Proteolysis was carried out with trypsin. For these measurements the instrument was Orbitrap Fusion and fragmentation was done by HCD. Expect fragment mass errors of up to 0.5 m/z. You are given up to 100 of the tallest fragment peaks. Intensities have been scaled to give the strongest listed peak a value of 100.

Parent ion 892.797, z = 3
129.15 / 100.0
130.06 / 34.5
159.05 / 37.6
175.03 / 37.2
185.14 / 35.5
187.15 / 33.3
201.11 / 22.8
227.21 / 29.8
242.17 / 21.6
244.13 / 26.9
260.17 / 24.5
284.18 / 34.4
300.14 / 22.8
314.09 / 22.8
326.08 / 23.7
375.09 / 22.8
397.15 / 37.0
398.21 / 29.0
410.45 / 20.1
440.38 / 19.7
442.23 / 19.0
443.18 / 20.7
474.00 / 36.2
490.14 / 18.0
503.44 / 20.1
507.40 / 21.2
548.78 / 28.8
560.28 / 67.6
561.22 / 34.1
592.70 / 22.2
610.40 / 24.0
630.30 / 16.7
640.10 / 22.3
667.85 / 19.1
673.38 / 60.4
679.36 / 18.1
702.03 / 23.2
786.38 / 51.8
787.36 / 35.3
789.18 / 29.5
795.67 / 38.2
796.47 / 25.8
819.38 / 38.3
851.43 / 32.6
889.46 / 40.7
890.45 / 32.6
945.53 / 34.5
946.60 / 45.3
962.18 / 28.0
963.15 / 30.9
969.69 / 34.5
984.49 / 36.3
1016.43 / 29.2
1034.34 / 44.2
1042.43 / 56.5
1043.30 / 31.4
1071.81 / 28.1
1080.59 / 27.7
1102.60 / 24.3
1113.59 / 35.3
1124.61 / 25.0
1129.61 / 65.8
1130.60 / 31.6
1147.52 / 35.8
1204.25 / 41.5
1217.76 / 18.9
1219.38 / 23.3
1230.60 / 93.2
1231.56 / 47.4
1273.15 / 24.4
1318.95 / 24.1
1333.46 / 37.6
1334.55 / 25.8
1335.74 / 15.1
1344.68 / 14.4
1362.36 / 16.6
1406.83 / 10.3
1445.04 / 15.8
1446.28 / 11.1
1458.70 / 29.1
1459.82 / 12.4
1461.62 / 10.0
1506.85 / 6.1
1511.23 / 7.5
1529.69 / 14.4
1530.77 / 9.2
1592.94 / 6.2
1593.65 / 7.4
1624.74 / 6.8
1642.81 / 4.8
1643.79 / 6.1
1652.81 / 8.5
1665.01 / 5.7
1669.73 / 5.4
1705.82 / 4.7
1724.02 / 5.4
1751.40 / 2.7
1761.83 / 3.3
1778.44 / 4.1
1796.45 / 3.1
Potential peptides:
1. LAKESGFDGELADLTDDILIYHLK, very strong, 99%
Formula: C121H190N28O40
Calculated mass: 2675.3694 Da
Matched intensity: 32%
Bond coverage: 14 of 23
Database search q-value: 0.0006
Order not shown by the fragments: L1-A2, K3-E4, S5-E10, L23-K24
Peak identities: 1230.60 (y10), 560.28 (y4), 1129.61 (y9), 673.38 (y5), 786.38 (y6), 1231.56 (y10 isotope), 1034.34 (b10), 889.46 (b17++), 1333.46 (b13), 397.15 (y3), 1147.52 (b11), 185.14 (b2), 1130.60 (y9 isotope), 1016.43 (b10-H2O), 1458.70 (y12), 1334.55 (b13 isotope), 260.17 (y2), 1273.15 (y23-H2O++), 242.17 (y2-H2O), 442.23 (b4), 1529.69 (y13 or b15-H2O), 1459.82 (y12 isotope), 1643.79 (y14 isotope), 1642.81 (y14)